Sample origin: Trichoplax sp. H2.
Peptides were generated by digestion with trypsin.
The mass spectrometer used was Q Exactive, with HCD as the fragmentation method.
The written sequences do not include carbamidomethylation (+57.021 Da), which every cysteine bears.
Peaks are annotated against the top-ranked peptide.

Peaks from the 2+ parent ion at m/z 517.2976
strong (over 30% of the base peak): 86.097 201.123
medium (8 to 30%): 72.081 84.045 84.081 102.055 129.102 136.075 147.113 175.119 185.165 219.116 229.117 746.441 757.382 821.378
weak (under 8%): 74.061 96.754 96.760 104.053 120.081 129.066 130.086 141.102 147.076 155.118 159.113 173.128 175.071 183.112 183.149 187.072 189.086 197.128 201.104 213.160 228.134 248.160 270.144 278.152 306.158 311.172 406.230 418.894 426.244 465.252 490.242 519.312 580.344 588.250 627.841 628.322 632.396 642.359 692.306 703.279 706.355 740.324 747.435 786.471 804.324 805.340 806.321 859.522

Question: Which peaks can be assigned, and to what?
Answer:
T immonium: 74.061
K-NH3 immonium: 84.081
L/I immonium: 86.097
y1-H2O: 129.102
y1-NH3: 130.086
a2: 147.076
y1: 147.113
b2: 175.071
internal-ST: 189.086
y2-NH3: 201.123
internal-IN: 228.134
b3-H2O: 270.144
y4: 406.230
y5: 519.312
y6: 632.396
y7: 746.441
y8: 859.522

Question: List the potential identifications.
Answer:
1. SSINLLSTAK - very strong

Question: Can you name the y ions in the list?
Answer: y1, y4, y5, y6, y7 and y8.